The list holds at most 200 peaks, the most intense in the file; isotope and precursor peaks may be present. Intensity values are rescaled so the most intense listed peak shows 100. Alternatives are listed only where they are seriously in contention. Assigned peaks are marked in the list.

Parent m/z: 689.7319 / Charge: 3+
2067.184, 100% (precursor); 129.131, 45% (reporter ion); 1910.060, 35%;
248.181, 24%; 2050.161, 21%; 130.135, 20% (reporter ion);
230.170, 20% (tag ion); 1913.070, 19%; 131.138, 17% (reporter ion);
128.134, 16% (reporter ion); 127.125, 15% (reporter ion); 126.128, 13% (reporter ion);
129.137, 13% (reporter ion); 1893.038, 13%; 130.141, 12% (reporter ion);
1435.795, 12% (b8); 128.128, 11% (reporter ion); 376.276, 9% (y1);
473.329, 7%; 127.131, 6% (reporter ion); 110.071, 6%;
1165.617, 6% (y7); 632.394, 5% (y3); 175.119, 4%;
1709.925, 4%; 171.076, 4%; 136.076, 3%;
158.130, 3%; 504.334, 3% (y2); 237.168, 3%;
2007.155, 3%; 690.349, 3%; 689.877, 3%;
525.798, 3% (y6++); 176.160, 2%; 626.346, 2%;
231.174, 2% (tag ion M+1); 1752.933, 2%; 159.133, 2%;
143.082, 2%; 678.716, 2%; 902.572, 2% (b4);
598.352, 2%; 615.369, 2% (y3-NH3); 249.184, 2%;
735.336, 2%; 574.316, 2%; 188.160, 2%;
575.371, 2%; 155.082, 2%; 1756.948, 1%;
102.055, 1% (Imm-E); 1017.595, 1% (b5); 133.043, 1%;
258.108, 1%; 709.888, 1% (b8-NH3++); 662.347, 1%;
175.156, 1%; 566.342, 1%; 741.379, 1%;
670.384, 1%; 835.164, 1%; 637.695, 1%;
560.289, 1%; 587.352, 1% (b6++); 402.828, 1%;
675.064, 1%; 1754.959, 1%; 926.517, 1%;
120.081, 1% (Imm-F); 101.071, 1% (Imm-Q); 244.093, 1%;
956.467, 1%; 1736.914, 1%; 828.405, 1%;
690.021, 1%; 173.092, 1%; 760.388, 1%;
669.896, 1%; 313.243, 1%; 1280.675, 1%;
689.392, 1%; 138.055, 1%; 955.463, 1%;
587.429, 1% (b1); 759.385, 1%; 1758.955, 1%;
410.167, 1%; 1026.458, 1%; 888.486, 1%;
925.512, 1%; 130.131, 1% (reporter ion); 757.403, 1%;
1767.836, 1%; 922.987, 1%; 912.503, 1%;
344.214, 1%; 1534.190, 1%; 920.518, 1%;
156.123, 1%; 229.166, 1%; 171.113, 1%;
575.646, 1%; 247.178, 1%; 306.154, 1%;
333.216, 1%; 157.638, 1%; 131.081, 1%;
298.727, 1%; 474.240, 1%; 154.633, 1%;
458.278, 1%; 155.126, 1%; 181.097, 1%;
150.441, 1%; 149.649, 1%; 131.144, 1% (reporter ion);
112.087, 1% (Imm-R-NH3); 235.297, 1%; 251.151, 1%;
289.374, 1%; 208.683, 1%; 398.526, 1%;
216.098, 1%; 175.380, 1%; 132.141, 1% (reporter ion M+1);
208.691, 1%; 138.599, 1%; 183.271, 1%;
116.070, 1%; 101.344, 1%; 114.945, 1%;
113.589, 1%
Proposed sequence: (tmt)-K(tmt)SVEDRFDQQK(tmt)
Confidence: 90%
Chemical formula: C82[13C]12H154N21[15N]3O27; Backbone bonds with an ion: 7 of 10; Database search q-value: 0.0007; Protein match: Desmoplakin (DSP, P15924); Residues: 1126-1136; Taxon: Homo sapiens; Neutral mass: 2066.174 Da

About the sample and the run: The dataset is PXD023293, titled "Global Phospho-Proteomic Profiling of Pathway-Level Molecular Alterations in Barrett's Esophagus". The sample was prepared from Homo sapiens. Recorded for this sample: material: esophageal biopsy; multiplexed: Barrett's esophagus, paired adjacent normal and non-Barrett's control biopsies. Peptides were generated by digestion with trypsin. Analysis was carried out on Q Exactive HF-X. Processing: isotope clusters collapsed and converted to charge 1; other peaks left as measured.